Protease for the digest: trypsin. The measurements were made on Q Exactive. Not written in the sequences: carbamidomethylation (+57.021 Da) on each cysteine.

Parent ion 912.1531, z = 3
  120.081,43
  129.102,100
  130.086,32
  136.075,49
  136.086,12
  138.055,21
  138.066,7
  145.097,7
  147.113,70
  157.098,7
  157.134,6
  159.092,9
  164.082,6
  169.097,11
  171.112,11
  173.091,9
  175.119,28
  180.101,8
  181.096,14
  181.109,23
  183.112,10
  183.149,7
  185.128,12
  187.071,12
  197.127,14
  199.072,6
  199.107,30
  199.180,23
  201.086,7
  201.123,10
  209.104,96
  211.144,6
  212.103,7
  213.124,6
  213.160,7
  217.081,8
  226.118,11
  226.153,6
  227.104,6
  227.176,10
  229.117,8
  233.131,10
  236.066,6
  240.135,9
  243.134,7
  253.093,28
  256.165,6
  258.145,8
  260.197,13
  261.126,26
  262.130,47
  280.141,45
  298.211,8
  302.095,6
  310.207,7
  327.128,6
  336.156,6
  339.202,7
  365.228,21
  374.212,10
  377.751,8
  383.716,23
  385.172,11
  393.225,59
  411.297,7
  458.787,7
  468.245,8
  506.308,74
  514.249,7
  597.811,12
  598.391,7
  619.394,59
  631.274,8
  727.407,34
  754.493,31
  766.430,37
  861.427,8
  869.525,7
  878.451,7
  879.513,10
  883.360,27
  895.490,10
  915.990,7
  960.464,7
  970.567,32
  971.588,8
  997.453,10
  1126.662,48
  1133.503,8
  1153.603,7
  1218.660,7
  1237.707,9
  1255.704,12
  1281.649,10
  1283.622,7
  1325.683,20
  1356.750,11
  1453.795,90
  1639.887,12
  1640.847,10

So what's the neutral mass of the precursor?
First m/z − 1.00728, then × 3: 2733.437 Da.

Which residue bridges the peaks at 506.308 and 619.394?
The gap comes to 113.086. The residue that fits is leucine or isoleucine (L/I), residue mass 113.084.

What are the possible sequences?
1) HAAILIM[+15.9949]LTDGEPTEGVTDRPQILK, 99%

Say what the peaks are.
129.102 → y1-H2O
209.104 → b2
1453.795 → y13
506.308 → b5
147.113 → y1
393.225 → b4
619.394 → b6
1126.662 → y10
262.130 → b3-H2O
280.141 → b3
766.430 → b7
727.407 → y13^2+
130.086 → y1-NH3
970.567 → y8
754.493 → y6
199.107 → int. PT
261.126 → int. IM[+15.9949]
199.180 → int. IL-CO
383.716 → b7^2+
181.109 → a2
365.228 → a4
181.096 → int. PT-H2O
260.197 → y2
185.128 → int. AI
187.071 → int. GE
1255.704 → y11
385.172 → int. GEPT
226.118 → int. PQ
171.112 → int. PT-CO
1356.750 → y12
201.123 → int. VT
1281.649 → b12
879.513 → b8
227.176 → int. IL
233.131 → int. IM[+15.9949]-CO
374.212 → int. LIM[+15.9949]
183.112 → int. VT-H2O
240.135 → int. GVT-H2O
298.211 → int. AIL
258.145 → int. GVT
377.751 → y6^2+
217.081 → int. TD
869.525 → y7
598.391 → y5
339.202 → int. PQI
411.297 → int. AILI
157.098 → int. GV
227.104 → int. EP
199.072 → int. TD-H2O
157.134 → int. AI-CO
256.165 → int. AAI